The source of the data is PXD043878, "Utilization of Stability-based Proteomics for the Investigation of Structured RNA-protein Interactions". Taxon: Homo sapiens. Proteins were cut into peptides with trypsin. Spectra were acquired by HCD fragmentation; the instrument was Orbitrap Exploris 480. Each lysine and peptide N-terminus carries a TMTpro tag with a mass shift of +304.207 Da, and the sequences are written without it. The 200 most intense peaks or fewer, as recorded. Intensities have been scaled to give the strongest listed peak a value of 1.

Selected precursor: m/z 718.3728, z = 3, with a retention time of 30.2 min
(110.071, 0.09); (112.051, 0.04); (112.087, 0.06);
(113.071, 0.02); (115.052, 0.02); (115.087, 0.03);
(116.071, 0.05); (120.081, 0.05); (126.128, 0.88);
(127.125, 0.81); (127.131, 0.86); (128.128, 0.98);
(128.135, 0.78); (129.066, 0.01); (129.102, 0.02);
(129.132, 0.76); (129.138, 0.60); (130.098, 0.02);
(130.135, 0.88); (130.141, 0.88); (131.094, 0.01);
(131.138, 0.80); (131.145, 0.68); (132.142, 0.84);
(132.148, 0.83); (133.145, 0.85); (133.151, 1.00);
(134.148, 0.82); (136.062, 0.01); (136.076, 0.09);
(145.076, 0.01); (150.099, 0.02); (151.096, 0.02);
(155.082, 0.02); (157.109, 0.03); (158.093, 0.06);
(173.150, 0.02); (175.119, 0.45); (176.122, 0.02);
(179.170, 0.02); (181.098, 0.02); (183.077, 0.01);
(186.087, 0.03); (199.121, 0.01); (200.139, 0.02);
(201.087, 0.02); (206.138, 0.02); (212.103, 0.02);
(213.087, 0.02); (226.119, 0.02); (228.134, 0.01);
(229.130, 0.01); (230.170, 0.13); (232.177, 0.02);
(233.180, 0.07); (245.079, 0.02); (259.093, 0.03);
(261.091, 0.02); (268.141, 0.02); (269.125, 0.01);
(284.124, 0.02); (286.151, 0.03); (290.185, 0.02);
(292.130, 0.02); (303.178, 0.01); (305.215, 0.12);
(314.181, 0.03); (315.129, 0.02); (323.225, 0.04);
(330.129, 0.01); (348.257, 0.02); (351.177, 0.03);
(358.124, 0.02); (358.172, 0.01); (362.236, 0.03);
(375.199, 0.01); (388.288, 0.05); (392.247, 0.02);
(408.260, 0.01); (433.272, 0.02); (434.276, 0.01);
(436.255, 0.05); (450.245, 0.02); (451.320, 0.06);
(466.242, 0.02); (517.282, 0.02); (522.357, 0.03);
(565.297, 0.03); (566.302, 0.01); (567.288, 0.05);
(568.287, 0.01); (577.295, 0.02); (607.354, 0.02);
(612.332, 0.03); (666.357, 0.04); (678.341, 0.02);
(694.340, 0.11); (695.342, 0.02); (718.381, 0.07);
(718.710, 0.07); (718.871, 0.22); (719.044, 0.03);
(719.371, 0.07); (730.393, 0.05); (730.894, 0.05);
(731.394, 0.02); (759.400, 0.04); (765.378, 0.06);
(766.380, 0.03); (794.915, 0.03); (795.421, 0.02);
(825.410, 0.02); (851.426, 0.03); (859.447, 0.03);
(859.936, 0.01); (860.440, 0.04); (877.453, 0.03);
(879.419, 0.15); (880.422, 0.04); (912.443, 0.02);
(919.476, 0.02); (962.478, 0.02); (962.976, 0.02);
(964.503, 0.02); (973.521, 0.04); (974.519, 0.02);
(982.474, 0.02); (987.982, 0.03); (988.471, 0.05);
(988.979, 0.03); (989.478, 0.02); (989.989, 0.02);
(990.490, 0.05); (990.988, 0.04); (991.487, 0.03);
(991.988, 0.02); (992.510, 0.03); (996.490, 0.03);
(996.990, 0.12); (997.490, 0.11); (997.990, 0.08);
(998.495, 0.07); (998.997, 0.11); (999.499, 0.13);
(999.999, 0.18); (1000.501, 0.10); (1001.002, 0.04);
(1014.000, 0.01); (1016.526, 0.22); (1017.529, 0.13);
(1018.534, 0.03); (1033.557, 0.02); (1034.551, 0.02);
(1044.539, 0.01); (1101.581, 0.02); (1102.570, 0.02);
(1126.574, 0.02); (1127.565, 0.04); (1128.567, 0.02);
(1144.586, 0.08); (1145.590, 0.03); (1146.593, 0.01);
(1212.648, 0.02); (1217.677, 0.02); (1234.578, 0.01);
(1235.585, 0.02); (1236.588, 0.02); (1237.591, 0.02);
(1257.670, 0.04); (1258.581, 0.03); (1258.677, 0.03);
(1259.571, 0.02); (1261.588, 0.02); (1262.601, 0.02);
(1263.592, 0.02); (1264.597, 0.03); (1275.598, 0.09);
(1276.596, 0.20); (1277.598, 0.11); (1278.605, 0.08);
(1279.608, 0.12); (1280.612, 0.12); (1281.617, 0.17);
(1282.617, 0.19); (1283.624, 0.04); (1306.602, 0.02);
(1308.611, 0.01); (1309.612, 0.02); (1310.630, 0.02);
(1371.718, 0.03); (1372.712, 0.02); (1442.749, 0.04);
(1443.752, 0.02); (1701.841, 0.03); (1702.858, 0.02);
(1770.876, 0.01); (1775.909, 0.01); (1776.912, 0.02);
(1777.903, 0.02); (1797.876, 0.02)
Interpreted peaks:
112.087  Imm-R-NH3
126.128  tag reporter
127.125  tag reporter
127.131  tag reporter
128.128  tag reporter
128.135  tag reporter
129.132  tag reporter
129.138  tag reporter
130.135  tag reporter
130.141  tag reporter
131.138  tag reporter
131.145  tag reporter
132.142  tag reporter
132.148  tag reporter
133.145  tag reporter
133.151  tag reporter
134.148  tag reporter
136.076  Imm-Y
157.109  y1-H2O
158.093  y1-NH3
175.119  y1
176.122  y1 13C
286.151  y2-NH3
303.178  y2
305.215  tag ion
315.129  internal-EAN
330.129  internal-EEA
408.260  a1
436.255  b1
466.242  y3
517.282  y8^2+
565.297  b2
566.302  b2 13C
567.288  y4
568.287  y4 13C
666.357  y5
694.340  b3
695.342  b3 13C
730.393  y12^2+
730.894  y12^2+ 13C
731.394  y12^2+ 13C2
765.378  b4
766.380  b4 13C
794.915  y13^2+
795.421  y13^2+ 13C
851.426  a5
879.419  b5
880.422  b5 13C
919.476  y7-NH3
964.503  a6
992.510  b6
1016.526  y8-NH3
1017.529  y8-NH3 13C
1018.534  y8-NH3 13C2
1033.557  y8
1144.586  y9-NH3
1145.590  y9-NH3 13C
1146.593  y9-NH3 13C2
1257.670  y10-NH3
1258.677  y10-NH3 13C
1371.718  y11-NH3
1372.712  y11-NH3 13C
1442.749  y12-NH3
1443.752  y12-NH3 13C
Interpretation: MEEANIQPNRVTYQR
Chance of being right: 0.99
Mods: only the fixed ones
Precursor mass error: -2.5 ppm
Explained intensity: 75%
Bond coverage: 12 of 14
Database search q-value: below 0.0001
Species: Homo sapiens
Residues the ladder does not order: P8-R10